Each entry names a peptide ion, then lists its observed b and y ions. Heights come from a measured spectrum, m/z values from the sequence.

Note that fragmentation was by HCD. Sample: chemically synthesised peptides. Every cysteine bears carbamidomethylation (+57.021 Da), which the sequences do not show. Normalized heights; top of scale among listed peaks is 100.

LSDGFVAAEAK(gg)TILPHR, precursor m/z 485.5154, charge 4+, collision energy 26
<pre>
175.1190:7% y1
201.1234:12% b2
205.1190:9% y3 2+
261.6610:3% y4 2+
312.1779:4% y2
316.1503:2% b3
350.5453:2% y8 3+
368.7269:1% y6 2+
373.1718:2% b4
409.2306:100% y3
417.2386:6% y10 3+
440.9176:5% y11 3+
473.9404:2% y12 3+
489.7958:10% y7 2+
520.2402:17% b5
522.3147:24% y4
525.3143:22% y8 2+
541.9704:1% y14 3+
580.3127:2% y15 3+
589.8356:21% y9 2+
602.3038:2% b11 2+
609.3234:4% y16 3+
619.3086:14% b6
625.3542:42% y10 2+
635.3987:10% y5
652.8277:1% b12 2+
660.8727:63% y11 2+
690.3457:10% b7
709.3698:1% b13 2+
710.4070:35% y12 2+
736.4464:19% y6
761.3828:5% b8
783.9412:4% y13 2+
812.4519:12% y14 2+
869.9654:1% y15 2+
890.4254:2% b9
978.5844:3% y7
1049.6215:2% y8
</pre>

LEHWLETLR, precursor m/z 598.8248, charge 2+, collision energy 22
<pre>
175.1190:3% y1
243.1339:5% b2
288.2030:1% y2
380.1928:20% b3
389.2507:4% y3
477.7614:100% y7 2+
518.2933:8% y4
542.2827:9% y8 2+
566.2722:9% b4
631.3774:16% y5
679.3562:5% b5
808.3988:3% b6
817.4567:25% y6
954.5156:8% y7
</pre>

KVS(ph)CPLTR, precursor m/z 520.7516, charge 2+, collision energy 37
<pre>
175.1190:65% y1
228.1707:46% b2
243.6554:3% y4 2+
276.1666:11% y2
389.2507:5% y3
486.3035:98% y4
646.3341:100% y5
813.3325:13% y6
</pre>

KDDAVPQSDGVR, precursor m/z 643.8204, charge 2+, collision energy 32
<pre>
175.1190:5% y1
244.1292:11% b2
331.2088:16% y3
359.1561:8% b3
379.6932:2% y7 2+
430.1932:6% b4
529.2617:24% b5
533.2678:3% y5
626.3144:1% b6
661.3264:1% y6
758.3792:100% y7
857.4476:8% y8
928.4847:7% y9
956.4319:1% b9
1043.5116:7% y10
1158.5386:9% y11
</pre>

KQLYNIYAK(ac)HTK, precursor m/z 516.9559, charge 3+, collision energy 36
<pre>
147.1128:45% y1
248.1605:17% y2
257.1608:4% b2
370.2449:18% b3
385.2194:53% y3
395.2163:8% y6 2+
533.3082:25% b4
555.3250:40% y4
626.3621:100% y5
647.3511:47% b5
760.4352:39% b6
789.4254:88% y6
902.5094:7% y7
</pre>

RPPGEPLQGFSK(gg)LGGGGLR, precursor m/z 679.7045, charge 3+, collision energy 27
<pre>
175.1190:5% y1
254.1611:4% b2
317.6690:13% b6 2+
345.2245:1% y3
374.2110:7% b7 2+
402.2459:4% y4
408.2354:2% b4
436.2591:11% y8 2+
438.2403:12% b8 2+
459.2674:13% y5
466.7511:21% b9 2+
479.7751:17% y9 2+
516.2889:100% y6
537.2780:33% b5
540.2853:8% b10 2+
553.3093:9% y10 2+
581.8200:9% y11 2+
583.8013:6% b11 2+
629.3729:69% y7
634.3307:3% b6
645.8493:5% y12 2+
704.8702:13% b12 2+
747.4148:42% b7
750.9177:8% y14 2+
761.4122:20% b13 2+
789.9230:3% b14 2+
818.4337:2% b15 2+
871.5108:19% y8
875.4734:33% b8
892.4761:2% y17 2+
931.9972:2% b18 2+
932.4948:31% b9
941.0025:6% y18 2+
958.5428:39% y9
1079.5632:26% b10
1105.6113:6% y10
1162.6327:27% y11
1166.5953:14% b11
1290.6913:5% y12
</pre>

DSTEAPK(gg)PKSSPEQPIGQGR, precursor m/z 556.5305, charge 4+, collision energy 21
<pre>
203.0663:8% b2
232.1404:1% y2
304.1139:2% b3
314.1823:68% y6 2+
360.1990:3% y3
378.2116:3% y7 2+
417.2205:45% y4
433.1565:6% b4
490.2353:7% b13 3+
491.2592:2% y9 2+
504.1936:10% b5
530.3045:8% y5
532.9215:16% b14 3+
565.2725:4% b15 3+
573.9761:7% y15 3+
597.6551:9% y16 3+
627.3573:100% y6
640.6693:10% y17 3+
642.3387:2% y12 2+
674.3519:18% y18 3+
734.8494:24% b13 2+
755.4158:2% y7
798.8787:36% b14 2+
847.4050:2% b15 2+
</pre>

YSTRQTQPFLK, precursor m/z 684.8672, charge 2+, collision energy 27
<pre>
147.1128:40% y1
251.1026:3% b2
260.1969:41% y2
407.2653:4% y3
433.2118:18% b7 2+
481.7382:25% b8 2+
504.3181:75% y4
508.2514:6% b4
555.2723:29% b9 2+
559.8195:5% y9 2+
603.3355:10% y10 2+
611.8144:20% b10 2+
632.3766:3% y5
636.3100:3% b5
733.4243:3% y6
737.3577:11% b6
861.4828:3% y7
865.4163:100% b7
962.4690:2% b8
1109.5375:48% b9
1118.6317:2% y9
1222.6215:44% b10
</pre>

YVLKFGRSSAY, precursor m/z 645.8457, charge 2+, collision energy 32
<pre>
182.0812:17% y1
253.1183:4% y2
263.1390:82% b2
376.2231:8% b3
432.7581:1% b7 2+
458.2378:30% y8 2+
504.3181:1% b4
514.7798:37% y9 2+
519.7902:4% b9 2+
555.3087:6% b10 2+
564.3140:16% y10 2+
583.2834:2% y5
640.3049:35% y6
651.3865:5% b5
787.3734:100% y7
915.4683:49% y8
1028.5524:52% y9
1109.6102:2% b10
1127.6207:3% y10
</pre>